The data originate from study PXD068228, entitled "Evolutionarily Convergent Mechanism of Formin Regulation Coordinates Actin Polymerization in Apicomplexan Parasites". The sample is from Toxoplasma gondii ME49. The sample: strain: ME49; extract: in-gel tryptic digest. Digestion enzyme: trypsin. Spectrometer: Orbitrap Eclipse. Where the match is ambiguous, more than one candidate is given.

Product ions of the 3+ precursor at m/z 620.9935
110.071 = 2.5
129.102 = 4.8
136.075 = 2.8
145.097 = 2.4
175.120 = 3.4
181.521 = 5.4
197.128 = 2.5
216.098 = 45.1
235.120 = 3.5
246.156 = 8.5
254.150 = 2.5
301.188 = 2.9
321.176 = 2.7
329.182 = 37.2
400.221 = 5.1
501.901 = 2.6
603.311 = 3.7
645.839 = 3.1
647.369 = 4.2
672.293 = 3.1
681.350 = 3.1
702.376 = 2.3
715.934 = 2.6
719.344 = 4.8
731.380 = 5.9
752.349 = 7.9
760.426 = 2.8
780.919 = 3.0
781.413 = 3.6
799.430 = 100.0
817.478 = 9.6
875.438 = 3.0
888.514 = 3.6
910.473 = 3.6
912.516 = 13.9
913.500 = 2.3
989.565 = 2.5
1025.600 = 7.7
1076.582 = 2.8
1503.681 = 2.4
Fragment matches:
321.176	y3
647.369	y6
817.478	y8
888.514	y9
989.565	y10
1076.582	y11
672.293	b7
129.102	y1-H2O
Putative peptide: ESAQAQGLSTAGLNVLSSK
Estimated confidence: highly likely, 90%
Competing matches: none found
Modified residues: none
Chemical formula: C77H133N23O30
Calculated monoisotopic mass: 1859.9589 Da
Precursor error: -0.1 ppm
Cleavages seen: 7 of 18
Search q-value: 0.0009
Protein: Uncharacterized protein (TGME49_314480, S8ER74)
Protein positions: 808-826
Organism: Toxoplasma gondii
Neutral mass: 1859.959 Da